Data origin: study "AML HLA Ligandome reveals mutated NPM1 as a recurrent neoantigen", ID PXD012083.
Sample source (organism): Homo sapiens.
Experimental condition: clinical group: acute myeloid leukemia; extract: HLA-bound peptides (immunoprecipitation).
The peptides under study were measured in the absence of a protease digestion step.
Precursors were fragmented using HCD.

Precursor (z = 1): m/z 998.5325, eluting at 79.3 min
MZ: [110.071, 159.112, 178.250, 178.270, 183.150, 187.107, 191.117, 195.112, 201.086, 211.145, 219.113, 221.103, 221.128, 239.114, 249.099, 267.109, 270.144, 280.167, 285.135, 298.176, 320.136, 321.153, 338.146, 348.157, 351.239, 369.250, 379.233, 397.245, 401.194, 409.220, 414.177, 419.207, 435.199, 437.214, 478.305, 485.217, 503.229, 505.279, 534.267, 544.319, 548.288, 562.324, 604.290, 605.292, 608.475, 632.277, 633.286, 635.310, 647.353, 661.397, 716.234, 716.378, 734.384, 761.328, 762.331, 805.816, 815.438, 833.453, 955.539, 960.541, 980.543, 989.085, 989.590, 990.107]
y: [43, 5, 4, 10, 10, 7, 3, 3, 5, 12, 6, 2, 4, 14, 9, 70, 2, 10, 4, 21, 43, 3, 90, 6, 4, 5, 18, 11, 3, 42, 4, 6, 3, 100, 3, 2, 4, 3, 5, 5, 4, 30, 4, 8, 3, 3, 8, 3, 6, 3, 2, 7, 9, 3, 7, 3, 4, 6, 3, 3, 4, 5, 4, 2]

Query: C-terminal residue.
Phenylalanine, F.

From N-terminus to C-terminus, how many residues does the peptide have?
Residue count: 9.

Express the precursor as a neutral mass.
It comes to 997.525 Da, via (m/z − 1.00728) × 1.

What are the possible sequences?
{"HEAVPLSVF": "99%"}

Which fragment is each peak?
imm. H (110.071); int(SV-CO) (159.112); int(PL-CO) (183.150); int(SV) (187.107); int(EA) (201.086); int(PL) (211.145); a2 (239.114); b2 (267.109); int(PLS-H2O) (280.167); int(PLS) (298.176); b3 (338.146); int(VPLS) (397.245); a4 (409.220); b4-H2O (419.207); b4 (437.214); b5 (534.267); y5-H2O (544.319); y5 (562.324); b6 (647.353); y6 (661.397); b7-H2O (716.378); b7 (734.384); b8-H2O (815.438); b8 (833.453)